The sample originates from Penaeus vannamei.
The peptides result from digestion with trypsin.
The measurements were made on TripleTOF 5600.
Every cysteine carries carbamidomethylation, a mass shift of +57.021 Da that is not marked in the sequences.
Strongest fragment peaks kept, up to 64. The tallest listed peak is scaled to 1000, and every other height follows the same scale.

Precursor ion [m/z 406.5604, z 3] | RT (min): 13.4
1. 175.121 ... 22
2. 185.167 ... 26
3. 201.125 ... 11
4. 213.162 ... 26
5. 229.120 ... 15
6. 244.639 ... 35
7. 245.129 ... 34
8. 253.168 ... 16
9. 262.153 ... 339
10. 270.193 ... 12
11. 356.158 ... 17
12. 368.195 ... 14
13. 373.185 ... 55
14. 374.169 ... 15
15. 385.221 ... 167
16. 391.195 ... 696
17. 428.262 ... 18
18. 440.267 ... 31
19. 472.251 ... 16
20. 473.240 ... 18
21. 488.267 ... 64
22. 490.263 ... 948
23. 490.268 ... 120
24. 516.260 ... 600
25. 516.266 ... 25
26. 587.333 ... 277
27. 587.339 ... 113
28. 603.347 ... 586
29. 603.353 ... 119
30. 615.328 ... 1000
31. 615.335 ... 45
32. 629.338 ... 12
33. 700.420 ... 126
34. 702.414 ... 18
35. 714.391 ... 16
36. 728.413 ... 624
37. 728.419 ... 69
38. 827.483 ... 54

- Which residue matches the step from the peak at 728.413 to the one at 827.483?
  It works out to 99.070, which fits valine (V) (residue mass 99.068).

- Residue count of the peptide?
  A total of 10 residues.

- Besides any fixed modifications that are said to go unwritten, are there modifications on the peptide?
  None.

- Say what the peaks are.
  m/z 175.121: y1
m/z 185.167: VI-28 internal
m/z 201.125: VE-28 internal
m/z 213.162: VI internal
m/z 229.120: VE internal
m/z 245.129: y2-17
m/z 253.168: b2-17
m/z 262.153: y2
m/z 270.193: b2
m/z 368.195: b3-17
m/z 373.185: y3-18
m/z 374.169: y3-17
m/z 385.221: b3
m/z 391.195: y3
m/z 472.251: y4-18
m/z 473.240: y4-17
m/z 488.267: a4
m/z 490.263: y4
m/z 516.260: b4
m/z 587.333: a5
m/z 603.347: y5
m/z 615.328: b5
m/z 700.420: a6
m/z 702.414: y6
m/z 728.413: b6
m/z 827.483: b7

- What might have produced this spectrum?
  {"IRDMVIVESR": 0.99}

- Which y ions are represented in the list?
  y1, y2, y3, y4, y5 and y6.

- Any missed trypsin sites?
  No cut occurred after R2, so the count is 1.